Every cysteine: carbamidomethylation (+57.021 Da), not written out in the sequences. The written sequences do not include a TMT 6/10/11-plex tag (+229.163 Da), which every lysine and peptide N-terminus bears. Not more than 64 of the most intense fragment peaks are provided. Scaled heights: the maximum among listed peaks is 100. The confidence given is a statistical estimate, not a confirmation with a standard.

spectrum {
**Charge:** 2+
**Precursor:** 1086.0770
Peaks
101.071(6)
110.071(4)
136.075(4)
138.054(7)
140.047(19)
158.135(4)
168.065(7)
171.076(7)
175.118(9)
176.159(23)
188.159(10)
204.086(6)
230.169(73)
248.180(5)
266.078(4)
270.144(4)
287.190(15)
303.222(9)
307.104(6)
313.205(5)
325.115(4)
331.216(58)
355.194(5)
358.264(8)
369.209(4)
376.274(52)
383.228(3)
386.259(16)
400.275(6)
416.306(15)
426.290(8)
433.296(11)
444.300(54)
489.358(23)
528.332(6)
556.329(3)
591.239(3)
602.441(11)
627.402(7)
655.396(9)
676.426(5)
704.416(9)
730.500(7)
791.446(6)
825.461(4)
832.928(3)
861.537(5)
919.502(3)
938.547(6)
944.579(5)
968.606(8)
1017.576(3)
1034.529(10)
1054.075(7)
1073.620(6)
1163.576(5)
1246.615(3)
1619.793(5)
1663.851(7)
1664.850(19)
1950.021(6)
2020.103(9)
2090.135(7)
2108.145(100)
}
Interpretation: TLPYSQDEM[Oxidation]MQIIK, 0.95
Precursor mass error: -1.2 ppm; Cleavages seen: 12 of 13; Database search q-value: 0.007; Protein: RuvB-like helicase (NEMVEDRAFT_v1g186514, A7S760); Protein's organism: Nematostella vectensis; Precursor neutral mass: 2170.139 Da; Order not shown by the fragments: P3-Y4
Labelled peaks:
376.274,y1
489.358,y2
602.441,y3
730.500,y4
861.537,y5
331.216,b1
444.300,b2
704.416,b4
791.446,b5
919.502,b6
1034.529,b7
1163.576,b8
358.264,y1-H2O
944.579,y6-CH4SO
1073.620,y7-CH4SO
1663.851,y12-CH4SO
426.290,b2-H2O
1246.615,b9-CH4SO
303.222,a1
416.306,a2
1054.075,parent-CH4SO++
591.239,int(PYSQD)
101.071,Q immonium
136.075,Y immonium
230.169,cleaved tag

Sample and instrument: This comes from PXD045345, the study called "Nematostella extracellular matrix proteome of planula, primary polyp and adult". The sample material stems from Nematostella vectensis. Digestion enzyme: trypsin. The instrument used was Q Exactive.